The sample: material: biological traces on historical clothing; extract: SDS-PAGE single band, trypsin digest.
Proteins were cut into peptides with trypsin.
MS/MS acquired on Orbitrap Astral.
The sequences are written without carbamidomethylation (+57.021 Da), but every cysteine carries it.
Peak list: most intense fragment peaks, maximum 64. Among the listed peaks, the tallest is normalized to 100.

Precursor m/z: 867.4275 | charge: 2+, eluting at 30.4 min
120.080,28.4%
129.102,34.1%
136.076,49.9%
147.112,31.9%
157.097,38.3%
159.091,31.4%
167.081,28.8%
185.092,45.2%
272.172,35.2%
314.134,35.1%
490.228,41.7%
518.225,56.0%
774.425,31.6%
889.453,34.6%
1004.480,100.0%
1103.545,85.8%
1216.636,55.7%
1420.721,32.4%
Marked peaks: y2+ (272.172); y7+ (774.425); y8+ (889.453); y9+ (1004.480); y10+ (1103.545); y11+ (1216.636); y13+ (1420.721); b2+ (185.092); b3+ (314.134); b5+ (518.225); b2-H2O+ (167.081); a2+ (157.097); a5+ (490.228); Imm-F (120.080)
Candidates, best first:
- SPEGFLVDDNGALFPR | 0.99
Chemical formula: C78H116N20O25
Bond coverage: 8 of 15